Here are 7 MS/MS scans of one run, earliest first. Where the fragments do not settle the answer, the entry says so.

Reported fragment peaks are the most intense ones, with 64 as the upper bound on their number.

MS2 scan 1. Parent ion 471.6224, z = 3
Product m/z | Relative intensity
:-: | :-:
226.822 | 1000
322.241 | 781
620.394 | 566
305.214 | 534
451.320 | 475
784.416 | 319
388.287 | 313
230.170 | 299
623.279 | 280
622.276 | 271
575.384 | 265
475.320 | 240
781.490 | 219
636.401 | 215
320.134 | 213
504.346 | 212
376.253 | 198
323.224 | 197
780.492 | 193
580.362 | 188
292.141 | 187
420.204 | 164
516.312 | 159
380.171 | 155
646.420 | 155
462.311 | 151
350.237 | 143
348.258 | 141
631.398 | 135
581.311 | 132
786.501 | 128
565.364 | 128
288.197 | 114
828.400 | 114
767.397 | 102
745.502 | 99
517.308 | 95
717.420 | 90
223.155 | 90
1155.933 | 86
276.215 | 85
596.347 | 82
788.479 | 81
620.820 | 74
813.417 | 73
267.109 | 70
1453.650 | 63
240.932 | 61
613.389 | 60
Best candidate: K(+304.21)AAAMANK(+304.21) [very likely]
Fragment assignments:
ion	m/z
b3++	288.20
cleaved tag	305.21
y1	451.32
b2	504.35
y2	565.36
b3	575.38
y3	636.40
b4	646.42

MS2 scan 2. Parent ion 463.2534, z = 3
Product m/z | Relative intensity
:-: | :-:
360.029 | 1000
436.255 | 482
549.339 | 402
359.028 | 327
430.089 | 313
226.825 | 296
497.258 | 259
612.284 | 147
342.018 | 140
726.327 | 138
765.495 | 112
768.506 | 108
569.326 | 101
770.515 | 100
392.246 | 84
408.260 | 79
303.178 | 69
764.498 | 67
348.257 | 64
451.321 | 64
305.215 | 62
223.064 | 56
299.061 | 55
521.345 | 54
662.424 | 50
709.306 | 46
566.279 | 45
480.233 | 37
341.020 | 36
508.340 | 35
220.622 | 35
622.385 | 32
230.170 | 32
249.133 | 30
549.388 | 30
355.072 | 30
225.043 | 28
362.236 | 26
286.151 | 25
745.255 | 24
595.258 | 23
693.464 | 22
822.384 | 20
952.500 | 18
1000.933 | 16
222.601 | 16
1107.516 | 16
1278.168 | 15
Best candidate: (+304.21)-MLLNN(+0.98)GHQR [near certain]
Fragment assignments:
ion	m/z
y3++	220.62
y4++	249.13
y2-NH3	286.15
y2	303.18
cleaved tag	305.22
a1	408.26
b1	436.26
y4-NH3	480.23
y4	497.26
a2	521.35
b2	549.34
y5-NH3	595.26
y5	612.28
b3	662.42
y6-NH3	709.31
y6	726.33
y7-NH3	822.38
y8	952.50

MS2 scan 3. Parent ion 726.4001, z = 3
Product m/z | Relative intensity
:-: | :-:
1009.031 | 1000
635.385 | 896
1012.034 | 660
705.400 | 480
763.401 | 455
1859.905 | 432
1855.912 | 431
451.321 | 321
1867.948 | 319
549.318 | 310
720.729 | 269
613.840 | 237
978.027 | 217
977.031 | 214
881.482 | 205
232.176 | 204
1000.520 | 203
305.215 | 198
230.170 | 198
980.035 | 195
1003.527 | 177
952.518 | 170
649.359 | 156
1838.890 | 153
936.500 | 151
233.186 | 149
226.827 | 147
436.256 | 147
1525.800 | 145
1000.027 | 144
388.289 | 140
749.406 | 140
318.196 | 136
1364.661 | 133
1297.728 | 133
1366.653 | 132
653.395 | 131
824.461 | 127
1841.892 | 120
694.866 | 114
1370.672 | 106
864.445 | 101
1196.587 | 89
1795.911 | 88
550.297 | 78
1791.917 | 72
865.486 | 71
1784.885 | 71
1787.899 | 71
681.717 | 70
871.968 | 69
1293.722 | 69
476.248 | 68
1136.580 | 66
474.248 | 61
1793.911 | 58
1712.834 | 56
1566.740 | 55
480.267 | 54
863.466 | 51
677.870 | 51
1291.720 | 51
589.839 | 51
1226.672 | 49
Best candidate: unidentified

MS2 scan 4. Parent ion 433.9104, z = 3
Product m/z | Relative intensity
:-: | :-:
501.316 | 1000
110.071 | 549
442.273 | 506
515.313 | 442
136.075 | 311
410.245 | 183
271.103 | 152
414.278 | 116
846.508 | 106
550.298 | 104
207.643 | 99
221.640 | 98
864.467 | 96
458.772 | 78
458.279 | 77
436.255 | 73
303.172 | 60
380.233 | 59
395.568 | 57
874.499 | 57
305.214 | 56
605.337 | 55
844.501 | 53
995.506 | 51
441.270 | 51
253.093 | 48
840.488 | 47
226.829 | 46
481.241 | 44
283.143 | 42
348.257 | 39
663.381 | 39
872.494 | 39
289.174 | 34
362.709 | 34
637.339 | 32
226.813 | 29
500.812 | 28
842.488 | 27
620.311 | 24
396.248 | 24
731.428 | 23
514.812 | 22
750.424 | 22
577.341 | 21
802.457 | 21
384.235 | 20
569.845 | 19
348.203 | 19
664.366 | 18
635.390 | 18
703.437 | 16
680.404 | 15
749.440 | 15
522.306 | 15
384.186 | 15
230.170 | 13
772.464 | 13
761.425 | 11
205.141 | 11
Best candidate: (+304.21)-MNIRPLHD [near certain]
Fragment assignments:
ion	m/z
imm(H)	110.07
y2-H2O	253.09
y2	271.10
cleaved tag	305.21
int. PLH	348.20
y3	384.19
int. NIR	384.24
b4++	410.25
b1	436.26
b5++	458.77
y4	481.24
b6++	515.31
a2	522.31
b2	550.30
y5-NH3	620.31
a3	635.39
y5	637.34
b3	663.38
y6	750.42
b4-NH3	802.46
y7	864.47

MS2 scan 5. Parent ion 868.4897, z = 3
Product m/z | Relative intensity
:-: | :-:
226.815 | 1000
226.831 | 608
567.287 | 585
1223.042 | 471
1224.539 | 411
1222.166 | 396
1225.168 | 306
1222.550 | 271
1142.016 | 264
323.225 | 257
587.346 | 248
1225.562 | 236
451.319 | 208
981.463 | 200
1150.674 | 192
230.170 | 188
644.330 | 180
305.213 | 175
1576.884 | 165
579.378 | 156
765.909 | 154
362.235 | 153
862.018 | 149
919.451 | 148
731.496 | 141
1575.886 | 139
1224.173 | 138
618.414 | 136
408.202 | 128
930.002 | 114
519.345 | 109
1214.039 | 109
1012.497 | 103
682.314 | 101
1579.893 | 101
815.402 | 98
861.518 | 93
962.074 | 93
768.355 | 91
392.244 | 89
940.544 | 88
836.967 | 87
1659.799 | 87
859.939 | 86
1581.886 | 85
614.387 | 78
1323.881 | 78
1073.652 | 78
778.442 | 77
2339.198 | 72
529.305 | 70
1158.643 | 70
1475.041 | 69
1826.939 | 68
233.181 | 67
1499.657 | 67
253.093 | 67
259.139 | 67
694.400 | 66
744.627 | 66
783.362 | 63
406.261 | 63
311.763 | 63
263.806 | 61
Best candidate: (+304.21)-TIVIINDK(+304.21)TDVTN(+0.98)GYATR [very likely]
Fragment assignments:
ion	m/z
y2-NH3	259.14
cleaved tag	305.21
b1	406.26
b2	519.35
y5	567.29
b3	618.41
y6	682.31
b4	731.50
y11++	765.91
y7	783.36
b10++	861.52
b10++ 13C	862.02
b7	1073.65

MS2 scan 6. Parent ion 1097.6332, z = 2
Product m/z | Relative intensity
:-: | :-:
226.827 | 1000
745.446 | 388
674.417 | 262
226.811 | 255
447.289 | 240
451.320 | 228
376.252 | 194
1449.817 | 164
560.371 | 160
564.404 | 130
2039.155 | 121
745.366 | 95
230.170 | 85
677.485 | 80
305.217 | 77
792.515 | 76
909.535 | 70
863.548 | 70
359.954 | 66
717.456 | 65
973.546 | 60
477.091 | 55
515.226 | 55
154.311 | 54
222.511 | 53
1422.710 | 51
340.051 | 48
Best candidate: (+304.21)-AAINAPMQGTAADIIK(+304.21) with an M+1 precursor [near certain]
Fragment assignments:
ion	m/z
cleaved tag	305.22
b1	376.25
b2	447.29
y1	451.32
int. PMQGT	515.23
b3	560.37
y2	564.40
b4	674.42
y3	677.49
a5	717.46
b5	745.45
y4	792.52
y5	863.55
b7	973.55

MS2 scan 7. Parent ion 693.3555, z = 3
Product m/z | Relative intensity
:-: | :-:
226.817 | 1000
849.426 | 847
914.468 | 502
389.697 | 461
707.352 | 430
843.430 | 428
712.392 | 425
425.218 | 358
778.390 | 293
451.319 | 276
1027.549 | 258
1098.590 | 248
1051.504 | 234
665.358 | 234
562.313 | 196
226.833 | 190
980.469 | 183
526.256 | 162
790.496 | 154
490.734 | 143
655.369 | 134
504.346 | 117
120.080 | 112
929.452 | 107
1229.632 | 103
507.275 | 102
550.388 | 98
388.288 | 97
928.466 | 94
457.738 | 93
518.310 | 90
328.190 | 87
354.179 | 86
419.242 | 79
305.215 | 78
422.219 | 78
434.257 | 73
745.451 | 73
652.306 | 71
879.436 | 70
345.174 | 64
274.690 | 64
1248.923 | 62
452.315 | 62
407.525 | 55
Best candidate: (+304.21)-Q(+0.98)GTDAAMALAMGHVMLR [very likely]
Fragment assignments:
ion	m/z
cleaved tag	305.22
y5++	328.19
y3	419.24
y7++	422.22
b1	434.26
y8++	457.74
y4	518.31
y5	655.37
b4	707.35
y6	712.39
b5	778.39
y7	843.43
b6	849.43
y8	914.47
b7	980.47
y9	1027.55
b8	1051.50
y10	1098.59
y11	1229.63

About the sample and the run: Proteins were proteolysed with trypsin. Mass spectrometer used: Orbitrap Fusion Lumos.